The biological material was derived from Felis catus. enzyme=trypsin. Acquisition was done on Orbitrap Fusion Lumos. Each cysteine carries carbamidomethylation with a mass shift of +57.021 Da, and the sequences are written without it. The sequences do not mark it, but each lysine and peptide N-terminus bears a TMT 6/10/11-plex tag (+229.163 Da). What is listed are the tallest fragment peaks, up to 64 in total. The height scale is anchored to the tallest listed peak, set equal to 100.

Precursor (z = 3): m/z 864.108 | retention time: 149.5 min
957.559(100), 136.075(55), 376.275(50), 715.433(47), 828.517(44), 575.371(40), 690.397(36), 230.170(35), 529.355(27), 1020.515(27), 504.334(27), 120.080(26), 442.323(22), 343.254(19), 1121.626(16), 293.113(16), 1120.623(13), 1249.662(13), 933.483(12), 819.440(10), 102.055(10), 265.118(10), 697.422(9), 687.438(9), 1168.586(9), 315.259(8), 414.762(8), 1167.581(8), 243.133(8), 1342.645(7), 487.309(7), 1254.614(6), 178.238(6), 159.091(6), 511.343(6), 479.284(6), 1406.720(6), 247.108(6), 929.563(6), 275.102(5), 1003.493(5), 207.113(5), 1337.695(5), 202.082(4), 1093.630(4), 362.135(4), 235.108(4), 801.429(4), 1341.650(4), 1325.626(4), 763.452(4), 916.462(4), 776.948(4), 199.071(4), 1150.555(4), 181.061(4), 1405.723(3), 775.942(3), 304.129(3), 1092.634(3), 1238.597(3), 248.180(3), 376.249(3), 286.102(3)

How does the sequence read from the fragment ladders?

The precursor has m/z 864.108 and charge 3+, which gives a neutral mass of 2589.302 Da.

From the C-terminus, the y series, with water plus one proton (19.018) as its origin:
y1 376.275: +357.257 = K(+229.16)
y2 504.334: +128.059 = Q
y3 575.371: +71.037 = A
y4 690.397: +115.026 = D
y5 819.440: +129.043 = E
y6 933.483: +114.043 = N
y7 1020.515: +87.032 = S
y8 1167.581: +147.066 = F
y9 1254.614: +87.033 = S
y10 1341.650: +87.036 = S
From the last y ion up to MH+: 1248.66 = a stretch of undetermined residues

The b ions, taken from the N-terminus, build up from a proton (1.007):
b1 343.254: +342.247 = L/I with the terminal +229.16
b2 442.323: +99.069 = V
b3 529.355: +87.032 = S
b4 715.433: +186.078 = W
b5 828.517: +113.084 = L/I
b6 957.559: +129.042 = E
b7 1120.623: +163.064 = Y
b8 1249.662: +129.039 = E

The match is IVSWLEYESSFSNEDAQK (calculated mass 2589.300 Da). The masses do not tell L from I, so that choice is not read from the ladders.

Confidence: 0.99
Peaks accounted for:
mz,ion
102.055,E immonium
120.080,F immonium
136.075,Y immonium
159.091,W immonium
202.082,internal-SN
207.113,internal-SF-CO
230.170,intact tag
235.108,internal-SF
243.133,internal-LE
265.118,internal-EY-CO
275.102,internal-EY-H2O
293.113,internal-EY
315.259,a(1)
343.254,b(1)
376.275,y(1)
442.323,b(2)
487.309,y(2)-NH3
504.334,y(2)
511.343,b(3)-H2O
529.355,b(3)
575.371,y(3)
687.438,a(4)
690.397,y(4)
697.422,b(4)-H2O
715.433,b(4)
801.429,y(5)-H2O
819.440,y(5)
828.517,b(5)
916.462,y(6)-NH3
929.563,a(6)
933.483,y(6)
957.559,b(6)
1003.493,y(7)-NH3
1020.515,y(7)
1092.634,a(7)
1120.623,b(7)
1121.626,b(7) isotope
1150.555,y(8)-NH3
1167.581,y(8)
1168.586,y(8) isotope
1249.662,b(8)
1254.614,y(9)
1341.650,y(10)
1405.723,b(10)-H2O